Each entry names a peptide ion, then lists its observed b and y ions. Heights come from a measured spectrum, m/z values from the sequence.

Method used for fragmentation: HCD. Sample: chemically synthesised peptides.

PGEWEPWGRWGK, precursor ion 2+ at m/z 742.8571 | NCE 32
147.113 / 3 [y1]
155.081 / 13 [b2]
204.134 / 3 [y2]
284.124 / 35 [b3]
390.214 / 2 [y3]
443.738 / 5 [y7^2]
470.203 / 13 [b4]
546.315 / 1 [y4]
548.254 / 1 [b9^2]
599.246 / 22 [b5]
601.299 / 1 [y9^2]
603.336 / 9 [y5]
641.294 / 1 [b10^2]
665.820 / 2 [y10^2]
669.804 / 1 [b11^2]
694.331 / 5 [y11^2]
696.299 / 1 [b6]
789.415 / 6 [y6]
886.468 / 100 [y7]
939.400 / 1 [b8]
1015.511 / 18 [y8]
1095.501 / 2 [b9]
1201.590 / 12 [y9]
1330.633 / 3 [y10]
1338.601 / 1 [b11]
1387.654 / 8 [y11]

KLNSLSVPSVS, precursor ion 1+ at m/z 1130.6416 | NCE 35
205.118 / 2 [y2]
242.186 / 5 [b2]
292.150 / 1 [y3]
356.229 / 15 [b3]
389.203 / 26 [y4]
443.261 / 11 [b4]
488.271 / 5 [y5]
556.345 / 31 [b5]
643.377 / 33 [b6]
742.446 / 100 [b7]
839.499 / 5 [b8]
926.531 / 5 [b9]
1025.599 / 8 [b10]

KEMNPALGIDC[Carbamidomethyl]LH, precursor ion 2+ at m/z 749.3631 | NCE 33
156.077 / 100 [y1]
258.145 / 8 [b2]
269.161 / 15 [y2]
336.163 / 1 [b6^2]
389.185 / 19 [b3]
392.705 / 1 [b7^2]
421.215 / 1 [b8^2]
429.191 / 16 [y3]
477.758 / 1 [b9^2]
498.253 / 4 [y9^2]
503.228 / 8 [b4]
535.271 / 1 [b10^2]
544.218 / 18 [y4]
555.274 / 1 [y10^2]
600.281 / 1 [b5]
657.302 / 4 [y5]
671.318 / 5 [b6]
714.324 / 24 [y6]
784.402 / 7 [b7]
827.408 / 11 [y7]
841.424 / 5 [b8]
898.445 / 6 [y8]
954.508 / 3 [b9]
995.498 / 27 [y9]
1069.535 / 4 [b10]
1109.541 / 3 [y10]
1229.565 / 2 [b11]
1240.581 / 3 [y11]
1342.649 / 1 [b12]
1369.624 / 1 [y12]

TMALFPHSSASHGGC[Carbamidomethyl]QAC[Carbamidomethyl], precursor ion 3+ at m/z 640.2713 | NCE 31
179.048 / 100 [y1]
233.095 / 56 [b2]
250.086 / 28 [y2]
304.133 / 46 [b3]
417.217 / 17 [b4]
474.177 / 6 [y9^2]
629.738 / 19 [y12^2]
652.218 / 5 [y6]
678.264 / 53 [y13^2]
751.799 / 11 [y14^2]
771.335 / 10 [b15^2]
789.277 / 7 [y7]
835.364 / 16 [b16^2]
843.859 / 27 [y16^2]
870.883 / 4 [b17^2]
876.309 / 5 [y8]
947.346 / 4 [y9]
1034.378 / 7 [y10]
1121.410 / 20 [y11]
1355.521 / 16 [y13]

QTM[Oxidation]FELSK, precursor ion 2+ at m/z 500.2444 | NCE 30
147.113 / 67 [y1]
230.114 / 10 [b2]
234.145 / 99 [y2]
347.229 / 71 [y3]
385.691 / 14 [y6^2]
436.215 / 7 [y7^2]
476.271 / 57 [y4]
623.340 / 100 [y5]
770.375 / 37 [y6]
853.376 / 7 [b7]
871.423 / 17 [y7]

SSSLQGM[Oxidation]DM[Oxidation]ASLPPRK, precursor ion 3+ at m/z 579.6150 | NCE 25
147.113 / 4 [y1]
175.071 / 13 [b2]
249.163 / 7 [y4^2]
262.103 / 8 [b3]
375.187 / 8 [b4]
400.267 / 1 [y3]
458.258 / 2 [y8^2]
497.319 / 34 [y4]
503.246 / 8 [b5]
515.771 / 4 [y9^2]
560.267 / 1 [b6]
589.289 / 5 [y10^2]
610.404 / 4 [y5]
617.800 / 100 [y11^2]
681.829 / 72 [y12^2]
697.436 / 5 [y6]
738.371 / 27 [y13^2]
781.887 / 48 [y14^2]
825.403 / 5 [y15^2]

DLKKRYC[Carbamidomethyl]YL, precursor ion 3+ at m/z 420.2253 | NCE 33
132.102 / 100 [y1]
229.118 / 16 [b2]
295.165 / 10 [y2]
321.208 / 4 [b5^2]
402.740 / 13 [b6^2]
451.731 / 5 [y6^2]
482.755 / 44 [b7^2]
515.779 / 31 [y7^2]
564.287 / 37 [b8^2]
572.321 / 4 [y8^2]
641.409 / 4 [b5]
774.360 / 5 [y5]
804.473 / 5 [b6]
902.455 / 10 [y6]
964.503 / 5 [b7]